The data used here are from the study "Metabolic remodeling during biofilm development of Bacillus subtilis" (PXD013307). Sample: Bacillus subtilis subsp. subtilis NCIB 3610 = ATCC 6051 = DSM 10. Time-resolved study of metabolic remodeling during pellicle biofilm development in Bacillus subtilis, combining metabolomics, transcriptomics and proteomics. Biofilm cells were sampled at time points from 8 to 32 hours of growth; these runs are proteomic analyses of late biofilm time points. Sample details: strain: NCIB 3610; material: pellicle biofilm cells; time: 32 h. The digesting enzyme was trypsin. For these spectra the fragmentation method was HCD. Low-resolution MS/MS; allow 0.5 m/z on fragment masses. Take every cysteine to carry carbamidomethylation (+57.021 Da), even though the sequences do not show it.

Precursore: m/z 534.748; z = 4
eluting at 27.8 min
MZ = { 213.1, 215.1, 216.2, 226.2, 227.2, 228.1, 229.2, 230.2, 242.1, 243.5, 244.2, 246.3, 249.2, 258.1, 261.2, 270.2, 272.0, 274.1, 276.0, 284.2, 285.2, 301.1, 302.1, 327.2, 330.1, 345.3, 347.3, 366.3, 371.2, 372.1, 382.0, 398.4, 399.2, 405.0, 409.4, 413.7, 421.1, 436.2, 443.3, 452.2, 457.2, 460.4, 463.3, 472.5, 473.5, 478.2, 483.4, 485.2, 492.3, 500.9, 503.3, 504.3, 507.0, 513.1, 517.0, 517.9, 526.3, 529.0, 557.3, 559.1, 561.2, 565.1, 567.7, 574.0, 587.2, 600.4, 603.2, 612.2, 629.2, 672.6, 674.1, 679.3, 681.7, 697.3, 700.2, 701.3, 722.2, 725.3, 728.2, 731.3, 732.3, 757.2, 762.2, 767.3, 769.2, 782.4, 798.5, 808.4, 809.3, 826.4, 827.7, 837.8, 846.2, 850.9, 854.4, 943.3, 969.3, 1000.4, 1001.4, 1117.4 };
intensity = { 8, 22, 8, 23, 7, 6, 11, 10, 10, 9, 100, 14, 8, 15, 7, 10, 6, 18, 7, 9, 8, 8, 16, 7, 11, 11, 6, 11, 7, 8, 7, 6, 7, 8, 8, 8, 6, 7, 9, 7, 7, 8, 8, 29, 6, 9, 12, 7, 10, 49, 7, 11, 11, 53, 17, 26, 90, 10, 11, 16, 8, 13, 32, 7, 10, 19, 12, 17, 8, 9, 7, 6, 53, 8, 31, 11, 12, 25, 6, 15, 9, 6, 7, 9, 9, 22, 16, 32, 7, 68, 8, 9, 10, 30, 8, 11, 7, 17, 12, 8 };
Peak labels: [(246.3, "y2+"), (409.4, "y3+"), (603.2, "y5+"), (731.3, "y7+"), (846.2, "y8+"), (943.3, "y9+"), (472.5, "y9++"), (1000.4, "y10+"), (500.9, "y10++"), (557.3, "y11++"), (215.1, "b2+"), (767.3, "b15++"), (244.2, "a3+"), (1001.4, "y10+ isotope")]
Putative IDs:
1. VDGEPCTTYIGPDGAGHYVK [high, 99%]
Modifications: only the fixed ones; Elemental formula: C93H138N24O32S; Calculated monoisotopic mass: 2134.9630 Da; Share of listed intensity explained: 21%; Bonds covered: 9 of 19; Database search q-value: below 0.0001; Protein: 6-phosphogluconate dehydrogenase, NADP(+)-dependent, decarboxylating (gndA, P80859); Position in protein: 163-182; Taxon: Bacillus subtilis; Residues whose order the peaks leave open: V1-D2, G3-Y9, G14-A15, G16-H17, V19-K20